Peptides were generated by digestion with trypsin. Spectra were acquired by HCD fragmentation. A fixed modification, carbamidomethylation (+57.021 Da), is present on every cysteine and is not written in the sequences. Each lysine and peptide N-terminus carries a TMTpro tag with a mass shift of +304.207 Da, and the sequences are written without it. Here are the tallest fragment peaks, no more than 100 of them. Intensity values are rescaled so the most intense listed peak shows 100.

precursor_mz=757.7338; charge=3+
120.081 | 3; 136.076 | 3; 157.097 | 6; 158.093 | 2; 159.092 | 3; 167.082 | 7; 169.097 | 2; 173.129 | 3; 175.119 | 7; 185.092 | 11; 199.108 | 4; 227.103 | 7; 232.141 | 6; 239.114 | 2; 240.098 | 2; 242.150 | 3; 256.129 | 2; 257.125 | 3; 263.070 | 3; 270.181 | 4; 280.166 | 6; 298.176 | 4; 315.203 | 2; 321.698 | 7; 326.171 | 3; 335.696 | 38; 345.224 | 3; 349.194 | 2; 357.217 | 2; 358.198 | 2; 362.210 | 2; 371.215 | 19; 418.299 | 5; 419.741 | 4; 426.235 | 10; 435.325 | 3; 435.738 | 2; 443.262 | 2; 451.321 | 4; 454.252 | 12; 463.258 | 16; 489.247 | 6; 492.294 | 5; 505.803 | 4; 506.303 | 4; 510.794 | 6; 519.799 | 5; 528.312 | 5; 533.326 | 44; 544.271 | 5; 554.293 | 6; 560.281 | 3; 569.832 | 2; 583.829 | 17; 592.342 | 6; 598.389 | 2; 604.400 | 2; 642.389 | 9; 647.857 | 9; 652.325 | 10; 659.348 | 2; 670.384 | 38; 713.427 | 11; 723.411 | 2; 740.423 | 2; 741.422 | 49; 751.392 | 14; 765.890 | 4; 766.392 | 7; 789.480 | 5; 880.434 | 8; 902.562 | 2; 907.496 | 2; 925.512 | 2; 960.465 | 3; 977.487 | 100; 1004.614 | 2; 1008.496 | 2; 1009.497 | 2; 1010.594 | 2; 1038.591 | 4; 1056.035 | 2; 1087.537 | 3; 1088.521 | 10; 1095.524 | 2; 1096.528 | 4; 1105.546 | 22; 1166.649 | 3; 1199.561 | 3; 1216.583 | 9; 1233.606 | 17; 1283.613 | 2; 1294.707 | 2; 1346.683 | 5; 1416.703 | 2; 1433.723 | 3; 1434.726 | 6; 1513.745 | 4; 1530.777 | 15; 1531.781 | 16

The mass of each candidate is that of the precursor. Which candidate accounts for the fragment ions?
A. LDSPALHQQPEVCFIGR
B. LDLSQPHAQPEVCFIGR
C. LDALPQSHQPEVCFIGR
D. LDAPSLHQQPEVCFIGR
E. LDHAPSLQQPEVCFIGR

Choose E, LDHAPSLQQPEVCFIGR.

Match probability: 99%
Assignments: 120.08 immonium F; 157.10 PS-CO internal; 158.09 y1-NH3; 167.08 PS-H2O internal; 169.10 AP internal; 175.12 y1; 185.09 PS internal; 199.11 PE-CO internal; 227.10 PE internal; 232.14 y2; 242.15 LQ internal; 256.13 APS internal; 257.13 QQ internal; 280.17 PSL-H2O internal; 298.18 PSL internal; 326.17 PEV internal; 335.70 b3²⁺; 345.22 y3; 362.21 b4-H2O²⁺; 371.22 b4²⁺; 418.30 b1; 419.74 b5²⁺; 426.24 PSLQ internal; 454.25 b6-H2O²⁺; 463.26 b6²⁺; 489.25 y8²⁺; 492.29 y4; 510.79 b7-H2O²⁺; 519.80 b7²⁺; 533.33 b2; 544.27 y9-H2O²⁺; 554.29 PSLQQ internal; 583.83 b8²⁺; 642.39 a3; 647.86 b9²⁺; 652.33 y5; 670.38 b3; 713.43 a4; 723.41 b4-H2O; 741.42 b4; 751.39 y6; 765.89 y13²⁺; 880.43 y7; 907.50 b6-H2O; 925.51 b6; 960.47 y8-NH3; 977.49 y8; 1010.59 a7; 1038.59 b7; 1087.54 y9-H2O; 1088.52 y9-NH3; 1105.55 y9; 1166.65 b8; 1216.58 y10-NH3; 1233.61 y10; 1294.71 b9; 1346.68 y11; 1416.70 y12-NH3; 1433.72 y12; 1513.75 y13-NH3; 1530.78 y13; 1531.78 y13 iso1